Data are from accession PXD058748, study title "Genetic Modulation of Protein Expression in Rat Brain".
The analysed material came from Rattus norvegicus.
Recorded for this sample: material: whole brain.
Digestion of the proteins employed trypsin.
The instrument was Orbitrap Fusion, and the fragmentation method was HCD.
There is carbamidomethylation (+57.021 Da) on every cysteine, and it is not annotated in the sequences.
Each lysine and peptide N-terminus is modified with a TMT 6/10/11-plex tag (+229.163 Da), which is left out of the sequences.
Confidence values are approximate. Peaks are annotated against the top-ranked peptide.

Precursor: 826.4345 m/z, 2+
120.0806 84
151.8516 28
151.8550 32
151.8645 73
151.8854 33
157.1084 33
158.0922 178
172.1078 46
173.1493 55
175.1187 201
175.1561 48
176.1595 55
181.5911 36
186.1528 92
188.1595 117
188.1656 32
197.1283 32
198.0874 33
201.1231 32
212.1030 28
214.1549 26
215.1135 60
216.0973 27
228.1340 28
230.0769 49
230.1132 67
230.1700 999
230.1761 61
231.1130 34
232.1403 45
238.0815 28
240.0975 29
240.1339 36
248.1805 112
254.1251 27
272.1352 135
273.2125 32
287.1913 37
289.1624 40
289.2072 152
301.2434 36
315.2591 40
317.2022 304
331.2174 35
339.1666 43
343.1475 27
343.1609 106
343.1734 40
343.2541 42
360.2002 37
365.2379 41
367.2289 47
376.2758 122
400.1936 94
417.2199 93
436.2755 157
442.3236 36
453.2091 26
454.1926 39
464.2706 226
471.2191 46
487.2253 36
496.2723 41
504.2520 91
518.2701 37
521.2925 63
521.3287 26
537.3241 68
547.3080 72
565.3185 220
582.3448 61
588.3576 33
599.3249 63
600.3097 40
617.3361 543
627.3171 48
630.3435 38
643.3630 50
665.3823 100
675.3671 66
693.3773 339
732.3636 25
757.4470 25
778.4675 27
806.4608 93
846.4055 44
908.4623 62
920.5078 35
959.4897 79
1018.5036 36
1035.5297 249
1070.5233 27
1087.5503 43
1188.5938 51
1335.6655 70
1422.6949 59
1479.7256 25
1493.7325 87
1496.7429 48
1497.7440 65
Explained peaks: 230.1700 = intact tag, 617.3361 = y7+, 693.3773 = b4+, 317.2022 = b1+, 1035.5297 = b7+, 464.2706 = b2+, 565.3185 = b3+, 175.1187 = y1+, 158.0922 = y1-NH3+, 436.2755 = a2+, 289.2072 = a1+, 272.1352 = y3-NH3+, 343.1609 = int(LND), 665.3823 = a4+, 400.1936 = y5-NH3+, 806.4608 = b5+, 417.2199 = y5+, 504.2520 = y6+, 120.0806 = Imm-F, 959.4897 = y10+, 547.3080 = b3-H2O+, 1335.6655 = y13+, 537.3241 = a3+, 230.1132 = int(TQ), 675.3671 = b4-H2O+, 599.3249 = y7-H2O+, 215.1135 = y2-NH3+, 1188.5938 = y12+, 230.0769 = int(ND), 471.2191 = int(QLND), 232.1403 = y2+, 846.4055 = y9+, 1087.5503 = y11+, 600.3097 = y7-NH3+, 289.1624 = y3+, 343.1734 = y4-NH3+, 360.2002 = y4+, 1018.5036 = b7-NH3+, 487.2253 = y6-NH3+, 920.5078 = b6+, 157.1084 = y1-H2O+, 198.0874 = int(SGA-H2O), 201.1231 = int(LS), 212.1030 = int(TQ-H2O), 228.1340 = int(LN), 778.4675 = a5+, 216.0973 = int(SGA), 1070.5233 = y11-NH3+, 732.3636 = y8+
Top candidate: SFTQLNDLSGAGGR (confident)
Formula: C67[13C]4H115N20[15N]O24
Error: +1.0 ppm
Cleavages seen: 13 of 13
Observed mass: 1650.854 Da
Order not shown by the fragments: none